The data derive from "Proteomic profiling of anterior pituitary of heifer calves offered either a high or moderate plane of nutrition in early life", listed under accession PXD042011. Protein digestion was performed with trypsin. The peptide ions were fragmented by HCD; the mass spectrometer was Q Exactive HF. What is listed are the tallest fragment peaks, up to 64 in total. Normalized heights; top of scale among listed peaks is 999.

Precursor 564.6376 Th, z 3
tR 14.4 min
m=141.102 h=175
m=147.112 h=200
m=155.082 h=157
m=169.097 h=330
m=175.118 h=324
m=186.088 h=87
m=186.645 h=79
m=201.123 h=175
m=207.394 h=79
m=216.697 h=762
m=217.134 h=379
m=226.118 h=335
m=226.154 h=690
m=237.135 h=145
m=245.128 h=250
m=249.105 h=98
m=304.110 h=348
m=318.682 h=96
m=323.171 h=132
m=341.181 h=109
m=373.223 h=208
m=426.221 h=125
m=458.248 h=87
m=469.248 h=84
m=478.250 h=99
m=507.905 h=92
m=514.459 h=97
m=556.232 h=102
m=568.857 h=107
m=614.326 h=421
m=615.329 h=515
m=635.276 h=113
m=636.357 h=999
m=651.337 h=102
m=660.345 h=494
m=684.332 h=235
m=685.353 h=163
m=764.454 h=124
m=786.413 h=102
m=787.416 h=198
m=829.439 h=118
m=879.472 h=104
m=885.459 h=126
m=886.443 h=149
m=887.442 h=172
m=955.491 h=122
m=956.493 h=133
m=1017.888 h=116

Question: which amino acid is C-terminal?
It is arginine (R).

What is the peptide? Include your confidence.
  FPKPAGSQDKPLHNR (prob. 99%)

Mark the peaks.
175.118 (y1), 217.134 (a2), 226.118 (int. PAG), 245.128 (b2), 318.682 (y5^2), 341.181 (int. DKP), 373.223 (b3), 426.221 (y3), 556.232 (int. PAGSQD), 636.357 (y5), 651.337 (y12-18^2), 660.345 (y12^2), 764.454 (y6), 879.472 (y7)

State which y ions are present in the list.
y1, y3, y5, y6, y7 and y12.